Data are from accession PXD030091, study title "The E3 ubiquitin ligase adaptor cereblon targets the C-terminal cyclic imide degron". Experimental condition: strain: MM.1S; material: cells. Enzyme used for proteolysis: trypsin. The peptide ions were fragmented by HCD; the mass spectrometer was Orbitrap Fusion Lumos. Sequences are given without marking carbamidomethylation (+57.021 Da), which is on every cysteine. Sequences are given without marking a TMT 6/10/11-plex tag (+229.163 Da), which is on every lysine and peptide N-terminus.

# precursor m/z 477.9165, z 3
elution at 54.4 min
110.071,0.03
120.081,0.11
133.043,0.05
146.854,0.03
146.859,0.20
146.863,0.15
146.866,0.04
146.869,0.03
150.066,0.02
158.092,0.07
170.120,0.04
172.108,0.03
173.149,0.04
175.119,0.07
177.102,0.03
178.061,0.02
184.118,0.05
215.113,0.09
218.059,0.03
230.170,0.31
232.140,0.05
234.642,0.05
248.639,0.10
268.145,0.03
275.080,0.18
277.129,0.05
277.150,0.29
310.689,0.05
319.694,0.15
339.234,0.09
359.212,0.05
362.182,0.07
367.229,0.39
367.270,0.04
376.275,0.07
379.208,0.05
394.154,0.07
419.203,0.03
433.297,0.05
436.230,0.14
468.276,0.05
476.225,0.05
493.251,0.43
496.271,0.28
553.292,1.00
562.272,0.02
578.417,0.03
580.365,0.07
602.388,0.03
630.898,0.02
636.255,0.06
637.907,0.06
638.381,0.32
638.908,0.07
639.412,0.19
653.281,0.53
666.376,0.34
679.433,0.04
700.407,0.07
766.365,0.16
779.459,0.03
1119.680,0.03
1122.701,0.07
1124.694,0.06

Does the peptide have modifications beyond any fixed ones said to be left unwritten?
No.

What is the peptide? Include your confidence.
HEGILCGGFGR 99%

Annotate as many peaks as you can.
H immonium = 110.071, F immonium = 120.081, C(cam) immonium = 133.043, y1-NH3 = 158.092, y1 = 175.119, b1++ = 184.118, y2-NH3 = 215.113, internal CG = 218.059, cleaved tag = 230.170, y2 = 232.140, b2++ = 248.639, b3-H2O++ = 268.145, internal CGG = 275.080, b3++ = 277.150, a1 = 339.234, y3-NH3 = 362.182, b1 = 367.229, y3 = 379.208, y4-NH3 = 419.203, y4 = 436.230, a2 = 468.276, y5-NH3 = 476.225, y5 = 493.251, b2 = 496.271, b3 = 553.292, y6-NH3 = 636.255, a4 = 638.381, y6 = 653.281, b4 = 666.376, y7 = 766.365, b5 = 779.459

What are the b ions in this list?
b1, b2, b3, b4 and b5.

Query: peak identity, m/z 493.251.
Peak at m/z 493.251, assigned y5: the last 5 residues (GGFGR), charge 1+.

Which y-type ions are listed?
y1, y2, y3, y4, y5, y6 and y7.